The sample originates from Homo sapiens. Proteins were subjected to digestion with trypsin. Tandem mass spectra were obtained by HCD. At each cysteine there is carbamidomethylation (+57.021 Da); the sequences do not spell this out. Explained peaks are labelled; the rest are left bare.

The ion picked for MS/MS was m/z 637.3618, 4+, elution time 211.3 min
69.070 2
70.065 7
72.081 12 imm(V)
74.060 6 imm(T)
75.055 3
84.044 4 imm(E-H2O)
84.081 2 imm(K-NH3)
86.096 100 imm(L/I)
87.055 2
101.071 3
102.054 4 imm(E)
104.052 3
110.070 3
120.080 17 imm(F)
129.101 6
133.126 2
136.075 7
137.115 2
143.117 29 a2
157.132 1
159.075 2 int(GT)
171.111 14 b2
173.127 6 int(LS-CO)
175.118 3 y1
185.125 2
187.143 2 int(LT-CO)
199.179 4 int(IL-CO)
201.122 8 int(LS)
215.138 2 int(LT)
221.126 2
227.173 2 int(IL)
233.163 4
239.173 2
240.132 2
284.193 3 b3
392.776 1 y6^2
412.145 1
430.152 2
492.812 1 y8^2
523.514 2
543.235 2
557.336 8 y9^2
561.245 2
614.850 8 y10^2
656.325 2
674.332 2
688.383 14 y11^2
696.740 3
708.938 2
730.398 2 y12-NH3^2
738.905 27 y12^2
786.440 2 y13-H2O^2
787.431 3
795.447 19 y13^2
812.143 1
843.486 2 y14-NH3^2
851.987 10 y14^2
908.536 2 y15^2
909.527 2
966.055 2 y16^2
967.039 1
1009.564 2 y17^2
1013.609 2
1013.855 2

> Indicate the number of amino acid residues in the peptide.
23 amino acid residues.

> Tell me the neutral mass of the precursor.
In daltons, 2545.418, from (m/z − 1.00728) × 4.

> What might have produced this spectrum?
GILSGTSDLLLTFDEAEVRKIIR
Assignment confidence: almost certain
Not ruled out: none in contention

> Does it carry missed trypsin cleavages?
The peptide has 2, after R19 and K20.

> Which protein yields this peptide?
Vinculin (VCL, P18206), residues 114 to 136.